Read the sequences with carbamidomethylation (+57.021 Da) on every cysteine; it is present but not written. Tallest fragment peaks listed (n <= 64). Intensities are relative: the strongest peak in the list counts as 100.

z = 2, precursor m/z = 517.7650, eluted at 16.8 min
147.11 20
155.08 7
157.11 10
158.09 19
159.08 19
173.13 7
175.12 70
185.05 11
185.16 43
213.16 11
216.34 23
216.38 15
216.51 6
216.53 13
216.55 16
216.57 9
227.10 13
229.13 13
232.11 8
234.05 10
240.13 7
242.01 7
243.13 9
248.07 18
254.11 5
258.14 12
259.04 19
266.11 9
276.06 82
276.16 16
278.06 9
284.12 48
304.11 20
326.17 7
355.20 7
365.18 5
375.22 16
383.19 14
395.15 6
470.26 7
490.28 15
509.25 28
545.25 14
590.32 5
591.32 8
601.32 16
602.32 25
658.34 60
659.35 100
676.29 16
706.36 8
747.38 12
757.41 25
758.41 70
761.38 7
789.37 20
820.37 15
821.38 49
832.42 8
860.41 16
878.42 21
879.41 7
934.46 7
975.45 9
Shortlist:
1. RMQEMIAR	0.99
Mods: none; Molecular formula: C41H75N15O12S2; Monoisotopic mass: 1033.5161 Da; Error: -0.6 ppm; Share of listed intensity explained: 23%; Bonds covered: 6 of 7; Species: Bos taurus; Observed mass: 1033.515 Da; Residues the ladder does not order: Q3-E4
Marked peaks: 157.11: y1-H2O, 158.09: y1-NH3, 175.12: y1, 229.13: y2-NH3, 365.18: y6-H2O^2+, 490.28: y4, 509.25: precursor-NH3^2+, 545.25: b4, 601.32: y5-H2O, 676.29: b5, 747.38: y6, 761.38: a6, 789.37: b6, 832.42: a7, 860.41: b7, 878.42: y7

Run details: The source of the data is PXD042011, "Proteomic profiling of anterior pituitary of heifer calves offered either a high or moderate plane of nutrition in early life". Species of origin: Bos taurus. Sample details: material: anterior pituitary; time: 21 weeks of age. Protease used: trypsin. The instrument in this experiment was Q Exactive HF; ions were fragmented by HCD.